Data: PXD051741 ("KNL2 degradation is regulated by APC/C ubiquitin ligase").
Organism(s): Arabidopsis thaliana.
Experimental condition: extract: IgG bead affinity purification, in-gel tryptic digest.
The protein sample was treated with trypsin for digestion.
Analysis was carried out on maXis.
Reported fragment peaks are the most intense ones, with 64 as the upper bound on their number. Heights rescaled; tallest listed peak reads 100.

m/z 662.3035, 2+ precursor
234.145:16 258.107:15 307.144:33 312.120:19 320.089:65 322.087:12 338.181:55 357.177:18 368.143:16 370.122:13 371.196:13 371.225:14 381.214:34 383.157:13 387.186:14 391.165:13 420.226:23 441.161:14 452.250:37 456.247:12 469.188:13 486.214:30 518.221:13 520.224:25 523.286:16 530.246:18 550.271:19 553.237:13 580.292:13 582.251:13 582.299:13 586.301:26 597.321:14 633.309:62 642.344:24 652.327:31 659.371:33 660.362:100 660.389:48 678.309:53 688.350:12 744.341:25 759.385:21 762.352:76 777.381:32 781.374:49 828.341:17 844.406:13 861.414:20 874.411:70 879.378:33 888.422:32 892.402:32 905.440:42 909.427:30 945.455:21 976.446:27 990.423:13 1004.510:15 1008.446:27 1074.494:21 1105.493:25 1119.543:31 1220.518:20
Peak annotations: 307.144 y(2); 420.226 y(3); 678.309 y(5); 777.381 y(6); 905.440 y(7); 1004.510 y(8); 1119.543 y(9); 320.089 b(3); 759.385 y(6)-H2O; 888.422 y(7)-NH3; 357.177 QVE internal; 456.247 VQVE internal
Putative IDs:
1) GM(ox)DVQVEELC(cam)K: strong, 90%
PTMs: oxidation on M2 and carbamidomethylation on C10
Molecular formula: C53H90N14O21S2
Monoisotopic mass: 1322.5846 Da
Precursor error: +5.9 ppm
Backbone bonds with an ion: 7 of 10